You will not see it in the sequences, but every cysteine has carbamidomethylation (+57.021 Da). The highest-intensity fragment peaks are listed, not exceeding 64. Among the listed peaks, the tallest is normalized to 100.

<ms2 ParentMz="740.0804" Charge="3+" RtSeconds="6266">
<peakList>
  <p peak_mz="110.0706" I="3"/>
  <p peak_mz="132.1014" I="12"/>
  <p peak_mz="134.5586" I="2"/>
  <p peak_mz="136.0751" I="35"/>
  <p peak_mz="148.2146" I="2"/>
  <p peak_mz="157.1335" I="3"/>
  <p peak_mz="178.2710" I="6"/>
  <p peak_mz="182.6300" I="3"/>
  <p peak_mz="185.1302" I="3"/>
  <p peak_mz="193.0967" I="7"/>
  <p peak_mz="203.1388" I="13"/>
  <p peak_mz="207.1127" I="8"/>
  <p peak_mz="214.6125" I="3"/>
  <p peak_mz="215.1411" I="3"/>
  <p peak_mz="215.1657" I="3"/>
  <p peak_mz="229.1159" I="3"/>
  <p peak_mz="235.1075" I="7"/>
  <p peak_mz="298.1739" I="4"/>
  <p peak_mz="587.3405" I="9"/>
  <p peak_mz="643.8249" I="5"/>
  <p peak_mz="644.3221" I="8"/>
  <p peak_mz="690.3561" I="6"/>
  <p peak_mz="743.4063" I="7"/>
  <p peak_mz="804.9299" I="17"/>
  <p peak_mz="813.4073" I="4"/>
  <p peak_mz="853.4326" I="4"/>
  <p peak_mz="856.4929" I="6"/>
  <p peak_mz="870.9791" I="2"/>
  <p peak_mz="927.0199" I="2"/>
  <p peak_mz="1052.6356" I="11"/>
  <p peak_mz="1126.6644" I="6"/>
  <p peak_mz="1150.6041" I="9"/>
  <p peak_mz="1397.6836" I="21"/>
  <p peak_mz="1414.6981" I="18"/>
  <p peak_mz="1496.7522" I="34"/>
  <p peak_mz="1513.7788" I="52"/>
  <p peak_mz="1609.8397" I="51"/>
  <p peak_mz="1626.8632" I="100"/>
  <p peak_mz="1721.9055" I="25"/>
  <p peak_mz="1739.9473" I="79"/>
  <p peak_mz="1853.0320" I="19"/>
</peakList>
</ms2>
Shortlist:
- QDQNKPLPVEHQVLIIYAL (high, 90%)
Molecular formula: C102H164N26O29
Theoretical neutral mass: 2217.2158 Da
Precursor mass error: +1.6 ppm
Share of listed intensity explained: 79%
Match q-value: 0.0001
Specificity: one end was not made by the enzyme
Residues the ladder does not order: Q1-H11
Fragment ions: {"110.0706": "imm H", "132.1014": "y1", "136.0751": "imm Y", "185.1302": "y2-H2O", "203.1388": "y2", "207.1127": "internal-YA-CO", "235.1075": "internal-YA", "643.8249": "b11²⁺", "690.3561": "internal-PVEHQV", "804.9299": "b14-H2O²⁺", "927.0199": "b16²⁺", "1397.6836": "b12-NH3", "1414.6981": "b12", "1496.7522": "b13-NH3", "1513.7788": "b13", "1609.8397": "b14-NH3", "1626.8632": "b14", "1739.9473": "b15", "1853.0320": "b16"}

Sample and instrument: This one is from Staphylococcus aureus. Protease: trypsin. The peptides were measured on Orbitrap Fusion Lumos.